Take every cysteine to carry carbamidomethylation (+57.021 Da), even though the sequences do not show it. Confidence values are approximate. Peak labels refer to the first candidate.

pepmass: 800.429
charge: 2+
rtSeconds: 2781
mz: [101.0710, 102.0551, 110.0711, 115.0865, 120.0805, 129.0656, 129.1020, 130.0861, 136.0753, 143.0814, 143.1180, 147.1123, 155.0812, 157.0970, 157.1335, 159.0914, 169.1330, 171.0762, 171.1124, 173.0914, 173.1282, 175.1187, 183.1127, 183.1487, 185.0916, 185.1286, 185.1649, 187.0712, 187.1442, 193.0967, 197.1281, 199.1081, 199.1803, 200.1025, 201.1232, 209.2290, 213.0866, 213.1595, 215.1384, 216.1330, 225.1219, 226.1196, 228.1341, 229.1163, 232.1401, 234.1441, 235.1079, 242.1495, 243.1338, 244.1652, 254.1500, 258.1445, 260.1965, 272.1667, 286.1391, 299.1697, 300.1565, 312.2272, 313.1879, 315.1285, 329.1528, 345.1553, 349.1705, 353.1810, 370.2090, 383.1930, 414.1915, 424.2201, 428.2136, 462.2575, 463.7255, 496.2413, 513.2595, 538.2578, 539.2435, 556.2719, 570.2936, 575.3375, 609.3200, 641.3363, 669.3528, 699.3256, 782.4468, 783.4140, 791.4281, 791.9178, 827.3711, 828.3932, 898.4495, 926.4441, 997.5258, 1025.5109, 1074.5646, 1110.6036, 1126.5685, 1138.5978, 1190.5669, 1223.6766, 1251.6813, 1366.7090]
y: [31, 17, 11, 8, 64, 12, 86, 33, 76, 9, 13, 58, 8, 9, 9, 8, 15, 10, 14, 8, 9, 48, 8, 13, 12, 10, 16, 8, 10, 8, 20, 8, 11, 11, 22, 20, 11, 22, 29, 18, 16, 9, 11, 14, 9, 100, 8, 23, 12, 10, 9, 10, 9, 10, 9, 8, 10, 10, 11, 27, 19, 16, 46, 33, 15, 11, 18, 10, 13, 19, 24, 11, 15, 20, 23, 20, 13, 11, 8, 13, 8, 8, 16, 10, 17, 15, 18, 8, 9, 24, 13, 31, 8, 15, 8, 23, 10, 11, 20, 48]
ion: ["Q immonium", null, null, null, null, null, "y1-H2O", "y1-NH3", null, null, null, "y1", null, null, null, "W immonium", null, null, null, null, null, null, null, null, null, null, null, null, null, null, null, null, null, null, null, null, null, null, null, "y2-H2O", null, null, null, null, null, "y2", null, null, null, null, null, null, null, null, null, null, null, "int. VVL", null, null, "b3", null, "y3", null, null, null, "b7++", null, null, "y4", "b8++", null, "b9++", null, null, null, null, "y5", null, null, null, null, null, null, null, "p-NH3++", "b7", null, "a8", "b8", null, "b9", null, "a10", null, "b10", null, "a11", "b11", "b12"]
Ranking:
1. RGDSPWQVVLLDSK - high
Mods: none | Chemical formula: C71H114N20O22 | Calculated mass: 1598.8417 Da | Intensity explained: 39% | Observed mass: 1598.843 Da

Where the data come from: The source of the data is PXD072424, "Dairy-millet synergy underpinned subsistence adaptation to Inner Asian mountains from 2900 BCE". The sample material stems from Homo sapiens. Recorded for this sample: material: dental calculus; extract: EDTA demineralization, FASP tryptic digest. Digestion enzyme: trypsin. What were the spectra measured on? Q Exactive HF.